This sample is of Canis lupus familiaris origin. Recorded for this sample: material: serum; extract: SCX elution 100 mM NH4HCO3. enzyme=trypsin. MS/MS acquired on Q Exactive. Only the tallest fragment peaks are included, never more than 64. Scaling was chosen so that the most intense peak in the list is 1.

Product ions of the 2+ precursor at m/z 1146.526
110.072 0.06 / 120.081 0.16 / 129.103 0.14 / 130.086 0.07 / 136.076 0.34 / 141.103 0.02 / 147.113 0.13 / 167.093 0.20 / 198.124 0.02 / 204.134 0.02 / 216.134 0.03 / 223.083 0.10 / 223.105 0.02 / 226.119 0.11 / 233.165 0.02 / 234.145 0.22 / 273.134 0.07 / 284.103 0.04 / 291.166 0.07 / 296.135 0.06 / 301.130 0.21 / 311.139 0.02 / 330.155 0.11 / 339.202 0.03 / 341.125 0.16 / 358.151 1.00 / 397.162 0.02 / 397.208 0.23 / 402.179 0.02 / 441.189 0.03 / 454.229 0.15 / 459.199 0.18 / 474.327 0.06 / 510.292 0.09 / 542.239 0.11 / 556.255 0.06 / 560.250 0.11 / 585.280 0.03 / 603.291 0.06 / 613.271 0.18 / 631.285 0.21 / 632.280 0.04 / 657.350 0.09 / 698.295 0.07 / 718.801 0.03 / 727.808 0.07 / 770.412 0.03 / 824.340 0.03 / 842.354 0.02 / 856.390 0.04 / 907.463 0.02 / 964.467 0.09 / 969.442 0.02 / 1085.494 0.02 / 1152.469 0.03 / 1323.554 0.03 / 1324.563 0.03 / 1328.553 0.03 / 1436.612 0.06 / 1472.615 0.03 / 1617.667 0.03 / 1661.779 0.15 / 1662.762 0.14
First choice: [Carbamidomethyl]-YHTTAPQLDEDGSYFLYSK
Posterior probability: 0.45
Competing matches: YH[Carbamidomethyl]TTAPQLDEDGSYFLYSK (0.30)
Measured neutral mass: 2291.037 Da
Matched peaks for the first candidate:
110.072 0.06 (Imm-H) / 120.081 0.16 (Imm-F) / 129.103 0.14 (y1-18) / 130.086 0.07 (y1-17) / 136.076 0.34 (Imm-Y) / 141.103 0.02 (none) / 147.113 0.13 (y1) / 167.093 0.20 (none) / 198.124 0.02 (internal PQ-28) / 204.134 0.02 (none) / 216.134 0.03 (y2-18) / 223.083 0.10 (none) / 223.105 0.02 (none) / 226.119 0.11 (internal PQ) / 233.165 0.02 (none) / 234.145 0.22 (y2) / 273.134 0.07 (none) / 284.103 0.04 (none) / 291.166 0.07 (none) / 296.135 0.06 (none) / 301.130 0.21 (none) / 311.139 0.02 (internal YF) / 330.155 0.11 (a2) / 339.202 0.03 (internal PQL) / 341.125 0.16 (none) / 358.151 1.00 (b2) / 397.162 0.02 (none) / 397.208 0.23 (y3) / 402.179 0.02 (none) / 441.189 0.03 (b3-18) / 454.229 0.15 (internal PQLD) / 459.199 0.18 (b3) / 474.327 0.06 (none) / 510.292 0.09 (y4) / 542.239 0.11 (b4-18) / 556.255 0.06 (none) / 560.250 0.11 (b4) / 585.280 0.03 (none) / 603.291 0.06 (a5) / 613.271 0.18 (b5-18) / 631.285 0.21 (b5) / 632.280 0.04 (none) / 657.350 0.09 (y5) / 698.295 0.07 (internal PQLDED) / 718.801 0.03 (none) / 727.808 0.07 (b13-18^2) / 770.412 0.03 (none) / 824.340 0.03 (none) / 842.354 0.02 (none) / 856.390 0.04 (b7) / 907.463 0.02 (y7) / 964.467 0.09 (y8) / 969.442 0.02 (none) / 1085.494 0.02 (none) / 1152.469 0.03 (none) / 1323.554 0.03 (y11) / 1324.563 0.03 (y11 isotope) / 1328.553 0.03 (b11) / 1436.612 0.06 (none) / 1472.615 0.03 (b13) / 1617.667 0.03 (b14-18) / 1661.779 0.15 (y14) / 1662.762 0.14 (none)